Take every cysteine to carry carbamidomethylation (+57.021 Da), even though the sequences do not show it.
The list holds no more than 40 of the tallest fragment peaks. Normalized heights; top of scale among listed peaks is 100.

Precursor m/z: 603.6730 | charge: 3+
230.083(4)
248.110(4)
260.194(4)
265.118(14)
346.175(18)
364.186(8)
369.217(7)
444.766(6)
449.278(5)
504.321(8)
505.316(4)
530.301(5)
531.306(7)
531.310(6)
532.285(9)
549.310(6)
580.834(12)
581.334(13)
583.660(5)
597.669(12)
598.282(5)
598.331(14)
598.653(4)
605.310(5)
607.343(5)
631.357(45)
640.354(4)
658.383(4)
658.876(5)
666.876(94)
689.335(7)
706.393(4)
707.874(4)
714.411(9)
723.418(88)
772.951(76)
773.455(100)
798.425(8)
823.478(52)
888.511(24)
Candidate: YTVIATGSKPSSLPFIK
Probability: 99%
Lower-ranked matches: none close
Modified residues: none
Calculated monoisotopic mass: 1808.0084 Da
Error: -6.2 ppm
Matched intensity: 82%
Cleavages seen: 9 of 16
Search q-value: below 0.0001
Neutral mass: 1807.997 Da
Stretches of unproven order: G7-K9, P10-L13, P14-F15, I16-K17
Peak assignments:
- y2, 260.194
- b2, 265.118
- b3-H2O, 346.175
- b3, 364.186
- y8(2+), 444.766
- y4, 504.321
- b5-H2O, 530.301
- y11(2+), 580.834
- y11(2+) 13C, 581.334
- precursor-H2O(3+), 597.669
- y12(2+), 631.357
- y13(2+), 666.876
- y14-H2O(2+), 714.411
- y14(2+), 723.418
- y15(2+), 772.951
- y7-H2O, 773.455
- y16(2+), 823.478
- y8, 888.511

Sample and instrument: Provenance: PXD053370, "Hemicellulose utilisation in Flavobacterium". The sample under study is from Flavobacterium sp. F52. Sample conditions: material: whole cells; medium: minimal A medium with glucose. Peptides were produced with trypsin as the protease. The spectra were recorded on Orbitrap Fusion.